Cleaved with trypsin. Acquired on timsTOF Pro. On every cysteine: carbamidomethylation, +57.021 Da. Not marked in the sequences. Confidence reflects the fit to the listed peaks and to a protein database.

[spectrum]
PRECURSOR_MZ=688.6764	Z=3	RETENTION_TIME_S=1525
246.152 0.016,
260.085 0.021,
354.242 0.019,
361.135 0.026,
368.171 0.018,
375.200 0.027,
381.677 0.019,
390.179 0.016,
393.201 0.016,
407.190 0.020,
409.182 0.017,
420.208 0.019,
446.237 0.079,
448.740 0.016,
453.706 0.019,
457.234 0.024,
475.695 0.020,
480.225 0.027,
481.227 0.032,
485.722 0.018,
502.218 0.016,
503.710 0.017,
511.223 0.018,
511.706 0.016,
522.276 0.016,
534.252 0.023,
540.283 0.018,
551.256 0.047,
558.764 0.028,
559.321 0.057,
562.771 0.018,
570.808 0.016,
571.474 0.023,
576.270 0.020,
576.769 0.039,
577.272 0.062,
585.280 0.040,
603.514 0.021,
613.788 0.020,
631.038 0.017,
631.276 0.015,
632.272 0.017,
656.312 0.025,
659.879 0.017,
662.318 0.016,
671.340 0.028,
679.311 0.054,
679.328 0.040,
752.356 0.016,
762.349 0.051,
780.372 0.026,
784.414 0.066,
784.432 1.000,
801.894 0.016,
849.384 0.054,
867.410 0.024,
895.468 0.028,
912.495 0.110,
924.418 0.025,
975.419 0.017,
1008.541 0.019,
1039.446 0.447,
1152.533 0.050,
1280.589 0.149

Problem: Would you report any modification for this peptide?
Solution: Modifications to report: none.

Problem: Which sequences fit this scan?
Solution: EAHAAAQTSGDLQPQLAEAR
P(correct): 98%

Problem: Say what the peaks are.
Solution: 246.15: y2, 361.14: internal TSGD, 375.20: y3, 381.68: b8-18^2, 409.18: b4, 446.24: y4, 453.71: b10-18^2, 480.23: b5, 511.22: b11-18^2, 511.71: b11-17^2, 551.26: b6, 559.32: y5, 570.81: y10^2, 576.77: b12^2, 632.27: b13-17^2, 679.31: b7, 762.35: b8-18, 780.37: b8, 784.43: y7, 849.38: b9-18, 867.41: b9, 895.47: y8-17, 912.50: y8, 924.42: b10, 1008.54: y9-17, 1039.45: b11, 1152.53: b12, 1280.59: b13